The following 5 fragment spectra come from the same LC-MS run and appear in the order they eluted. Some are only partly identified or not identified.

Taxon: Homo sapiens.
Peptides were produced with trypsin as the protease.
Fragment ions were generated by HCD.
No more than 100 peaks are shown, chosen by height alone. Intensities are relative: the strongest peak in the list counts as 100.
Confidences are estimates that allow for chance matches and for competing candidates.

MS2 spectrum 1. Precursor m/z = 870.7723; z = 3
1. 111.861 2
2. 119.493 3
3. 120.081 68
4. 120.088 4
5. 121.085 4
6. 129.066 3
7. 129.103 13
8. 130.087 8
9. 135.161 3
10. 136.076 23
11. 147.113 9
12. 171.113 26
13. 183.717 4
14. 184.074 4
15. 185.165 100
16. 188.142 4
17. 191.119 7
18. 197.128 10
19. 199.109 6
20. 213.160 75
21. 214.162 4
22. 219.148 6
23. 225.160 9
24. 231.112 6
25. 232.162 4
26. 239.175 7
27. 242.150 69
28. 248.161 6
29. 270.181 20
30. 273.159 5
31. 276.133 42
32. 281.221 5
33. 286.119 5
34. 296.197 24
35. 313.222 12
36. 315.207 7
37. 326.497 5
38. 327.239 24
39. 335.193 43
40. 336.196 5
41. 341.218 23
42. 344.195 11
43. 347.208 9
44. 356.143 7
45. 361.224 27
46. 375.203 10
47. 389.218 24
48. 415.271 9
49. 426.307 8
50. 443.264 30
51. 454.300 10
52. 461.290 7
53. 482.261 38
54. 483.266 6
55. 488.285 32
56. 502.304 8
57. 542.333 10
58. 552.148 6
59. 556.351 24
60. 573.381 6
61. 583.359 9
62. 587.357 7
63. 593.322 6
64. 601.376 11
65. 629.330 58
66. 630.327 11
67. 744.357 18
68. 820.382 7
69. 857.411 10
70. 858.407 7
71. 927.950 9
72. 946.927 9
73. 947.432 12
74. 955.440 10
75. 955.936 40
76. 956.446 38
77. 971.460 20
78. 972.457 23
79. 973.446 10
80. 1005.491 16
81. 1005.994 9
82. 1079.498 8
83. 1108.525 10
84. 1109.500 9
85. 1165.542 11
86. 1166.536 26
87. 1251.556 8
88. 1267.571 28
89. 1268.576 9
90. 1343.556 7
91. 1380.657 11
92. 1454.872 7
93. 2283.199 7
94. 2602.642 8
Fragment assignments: immonium F = 120.08, immonium F isotope = 121.09, int. GA = 129.07, y1-18 = 129.10, y1-17 = 130.09, y1 = 147.11, int. LG = 171.11, a2 = 185.17, b2 = 213.16, b2 isotope = 214.16, int. LGA = 242.15, y2 = 248.16, int. VLG = 270.18, int. GAF = 276.13, y3 = 335.19, y3 isotope = 336.20, int. VLGA = 341.22, int. GAFV = 375.20, int. LGAF = 389.22, a5 = 426.31, b5 = 454.30, y4 = 482.26, y4 isotope = 483.27, b6-18 = 583.36, b6 = 601.38, y5 = 629.33, y5 isotope = 630.33, y6 = 744.36, y19-18^2 = 946.93, y19-18^2 isotope = 947.43, y19^2 = 955.94, y9 = 1109.50, y11 = 1267.57, y11 isotope = 1268.58, y12 = 1380.66
Rank 1: LVLGAFVGGSAGNSLTGHNNN[+0.9840]FFSTK
Assignment confidence: 0.85
Alternatives: LVLGAFVGGSAGNSLTGHN[+0.9840]NNFFSTK (confidence 0.15)
The doubt is over which residue is modified.

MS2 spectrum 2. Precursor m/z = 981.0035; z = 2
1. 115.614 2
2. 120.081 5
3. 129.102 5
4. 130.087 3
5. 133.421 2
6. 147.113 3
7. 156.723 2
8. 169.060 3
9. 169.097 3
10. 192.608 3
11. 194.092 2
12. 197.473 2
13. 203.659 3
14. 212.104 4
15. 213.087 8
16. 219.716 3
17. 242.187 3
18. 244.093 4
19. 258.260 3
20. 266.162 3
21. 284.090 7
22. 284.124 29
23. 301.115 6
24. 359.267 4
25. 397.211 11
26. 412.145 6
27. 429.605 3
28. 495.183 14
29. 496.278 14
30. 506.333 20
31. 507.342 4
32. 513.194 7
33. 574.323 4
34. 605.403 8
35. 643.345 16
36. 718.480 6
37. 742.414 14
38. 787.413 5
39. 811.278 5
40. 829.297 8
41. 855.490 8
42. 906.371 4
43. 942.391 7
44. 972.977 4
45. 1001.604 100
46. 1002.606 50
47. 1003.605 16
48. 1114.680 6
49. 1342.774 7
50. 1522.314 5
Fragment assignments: immonium F = 120.08, y1-18 = 129.10, y1-17 = 130.09, y1 = 147.11, b2-18 = 169.06, int. PA = 169.10, y2-18 = 242.19, int. DQ = 244.09, b3-18 = 284.09, int. PAD = 284.12, int. GDQ = 301.12, y3 = 359.27, int. IPAD = 397.21, b4-18 = 412.15, int. PADIV = 496.28, y4 = 506.33, b5-18 = 513.19, y5 = 605.40, int. PADIVF = 643.35, y6 = 718.48, b8-17 = 829.30, b9-17 = 942.39, y9 = 1001.60, y9 isotope = 1002.61, y9 2nd isotope = 1003.61, y10 = 1114.68, y12 = 1342.77
Rank 1: EGDQTSNNIPADIVFVLK isolated at M+1
Assignment confidence: 0.90

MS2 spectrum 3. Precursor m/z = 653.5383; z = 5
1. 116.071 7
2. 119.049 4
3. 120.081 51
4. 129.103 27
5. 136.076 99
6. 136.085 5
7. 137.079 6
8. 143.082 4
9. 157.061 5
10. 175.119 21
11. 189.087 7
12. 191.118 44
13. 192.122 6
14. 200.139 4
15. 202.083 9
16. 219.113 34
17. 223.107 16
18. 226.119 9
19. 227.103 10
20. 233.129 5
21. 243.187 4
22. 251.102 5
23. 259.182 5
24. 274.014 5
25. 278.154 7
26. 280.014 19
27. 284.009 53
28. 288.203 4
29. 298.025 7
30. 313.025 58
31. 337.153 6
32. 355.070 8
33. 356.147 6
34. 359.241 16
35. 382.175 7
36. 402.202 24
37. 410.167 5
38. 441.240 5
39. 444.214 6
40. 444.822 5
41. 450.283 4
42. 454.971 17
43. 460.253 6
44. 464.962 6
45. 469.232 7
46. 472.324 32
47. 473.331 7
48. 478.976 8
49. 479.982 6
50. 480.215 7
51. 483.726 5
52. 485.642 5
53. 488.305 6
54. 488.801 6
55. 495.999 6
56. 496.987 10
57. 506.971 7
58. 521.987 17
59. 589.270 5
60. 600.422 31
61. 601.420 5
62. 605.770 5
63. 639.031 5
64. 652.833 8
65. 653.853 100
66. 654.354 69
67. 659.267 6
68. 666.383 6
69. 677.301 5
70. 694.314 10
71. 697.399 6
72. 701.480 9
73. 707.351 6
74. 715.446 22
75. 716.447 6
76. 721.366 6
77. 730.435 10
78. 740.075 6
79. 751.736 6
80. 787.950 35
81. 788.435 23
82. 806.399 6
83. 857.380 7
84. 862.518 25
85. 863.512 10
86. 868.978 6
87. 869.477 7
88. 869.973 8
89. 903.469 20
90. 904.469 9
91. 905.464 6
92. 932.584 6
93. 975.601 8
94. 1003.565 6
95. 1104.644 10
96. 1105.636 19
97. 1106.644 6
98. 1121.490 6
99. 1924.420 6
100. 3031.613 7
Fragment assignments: immonium F = 120.08, immonium Y = 136.08, immonium Y isotope = 137.08, y1 = 175.12, b2 = 202.08, y2 = 288.20, y3 = 359.24, b4 = 444.21, y4 = 472.32, y4 isotope = 473.33, y8^2 = 488.31, b5-18 = 589.27, y5 = 600.42, y5 isotope = 601.42, y16^3 = 639.03, y11^2 = 666.38, b6 = 694.31, y6 = 715.45, y6 isotope = 716.45, y12^2 = 730.44, y19^3 = 740.08, b7 = 857.38, y7 = 862.52, y8 = 975.60, y9 = 1104.64
Rank 1: SNNKYSYTSTSDDNLLKNIELFDKLALR isolated at M+1
Assignment confidence: 0.85

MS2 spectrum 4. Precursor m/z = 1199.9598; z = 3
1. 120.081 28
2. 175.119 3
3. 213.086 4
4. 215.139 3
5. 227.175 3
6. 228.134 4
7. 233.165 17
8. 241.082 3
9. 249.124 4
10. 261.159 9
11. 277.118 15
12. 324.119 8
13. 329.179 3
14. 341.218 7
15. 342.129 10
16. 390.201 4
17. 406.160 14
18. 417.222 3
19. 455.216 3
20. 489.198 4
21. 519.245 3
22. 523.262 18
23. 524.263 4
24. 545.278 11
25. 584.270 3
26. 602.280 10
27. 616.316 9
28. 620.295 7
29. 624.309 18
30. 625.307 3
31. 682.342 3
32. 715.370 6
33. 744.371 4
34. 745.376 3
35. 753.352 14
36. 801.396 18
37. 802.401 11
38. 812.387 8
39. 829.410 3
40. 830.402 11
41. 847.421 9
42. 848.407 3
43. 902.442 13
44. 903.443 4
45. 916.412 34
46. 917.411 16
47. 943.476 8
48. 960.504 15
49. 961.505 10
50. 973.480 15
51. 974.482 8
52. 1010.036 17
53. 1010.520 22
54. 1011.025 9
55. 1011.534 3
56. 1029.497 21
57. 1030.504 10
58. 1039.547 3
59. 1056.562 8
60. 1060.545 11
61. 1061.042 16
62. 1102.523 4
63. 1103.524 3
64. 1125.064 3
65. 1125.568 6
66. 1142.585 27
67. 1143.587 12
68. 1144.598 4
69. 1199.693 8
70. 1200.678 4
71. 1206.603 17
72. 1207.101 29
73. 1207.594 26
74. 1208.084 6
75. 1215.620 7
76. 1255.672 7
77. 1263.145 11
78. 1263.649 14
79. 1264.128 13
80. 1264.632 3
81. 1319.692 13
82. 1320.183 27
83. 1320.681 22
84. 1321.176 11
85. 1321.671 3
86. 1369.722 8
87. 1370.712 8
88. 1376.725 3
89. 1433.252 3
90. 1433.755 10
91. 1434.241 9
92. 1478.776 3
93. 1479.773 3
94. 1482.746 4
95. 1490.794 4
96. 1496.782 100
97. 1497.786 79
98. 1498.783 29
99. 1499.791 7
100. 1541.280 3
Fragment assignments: immonium F = 120.08, y1 = 175.12, int. PD = 213.09, int. TL = 215.14, int. IL = 227.18, int. LN = 228.13, a2 = 233.17, int. FE-28 = 249.12, b2 = 261.16, int. FE = 277.12, int. TLN = 329.18, int. LNI = 341.22, b3 = 390.20, int. FEE = 406.16, y5 = 417.22, b4 = 519.25, int. PRGPD = 523.26, int. PRGPD isotope = 524.26, y7 = 545.28, b5-18 = 602.28, y8 = 616.32, b5 = 620.30, b6-18 = 715.37, y10 = 744.37, y10 isotope = 745.38, y11 = 801.40, y11 isotope = 802.40, b7-18 = 829.41, b7-17 = 830.40, b7 = 847.42, y12 = 902.44, y12 isotope = 903.44, b8-17 = 943.48, b8 = 960.50, b8 isotope = 961.51, y13 = 973.48, y13 isotope = 974.48, y23^2 = 1010.04, b9-17 = 1056.56, y24^2 = 1060.55, y24^2 isotope = 1061.04, y14 = 1102.52, y14 isotope = 1103.52, y26^2 = 1206.60, y26^2 isotope = 1207.10, y26^2 2nd isotope = 1207.59, y15 = 1215.62, y27^2 = 1263.15, y27^2 isotope = 1263.65, y28^2 = 1319.69, y28^2 isotope = 1320.18, y28^2 2nd isotope = 1320.68, y28^2 3rd isotope = 1321.18, y30^2 = 1433.25, b12 = 1478.78, y18-17 = 1479.77, y18 = 1496.78, y18 isotope = 1497.79, y18 2nd isotope = 1498.78, y18 3rd isotope = 1499.79
Rank 1: IFEETLNILIYETPRGPDPALLEATGGAAGAGGAGR
Assignment confidence: 0.99

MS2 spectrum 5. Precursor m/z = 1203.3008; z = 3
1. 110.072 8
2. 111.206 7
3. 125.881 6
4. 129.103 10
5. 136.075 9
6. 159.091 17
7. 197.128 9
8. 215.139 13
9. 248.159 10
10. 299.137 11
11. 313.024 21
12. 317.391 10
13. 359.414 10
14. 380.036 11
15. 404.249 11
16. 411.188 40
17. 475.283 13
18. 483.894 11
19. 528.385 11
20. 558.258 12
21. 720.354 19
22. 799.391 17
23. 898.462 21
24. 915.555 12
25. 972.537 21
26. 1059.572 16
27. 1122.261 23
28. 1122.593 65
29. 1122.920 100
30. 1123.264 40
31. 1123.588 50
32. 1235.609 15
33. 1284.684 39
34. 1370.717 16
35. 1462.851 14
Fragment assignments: immonium H = 110.07, y1-18 = 129.10, immonium W = 159.09, a2 = 215.14, y2 = 248.16, y4 = 404.25, int. PPSE = 411.19, y5 = 475.28, y11 = 972.54, y12 = 1059.57, b10-18 = 1122.59, b10-18 isotope = 1123.59
Rank 1: ELPPSEFLQVAEATWLVLNVSSHSGAAVQAAGVTK isolated at M+1
Assignment confidence: 0.60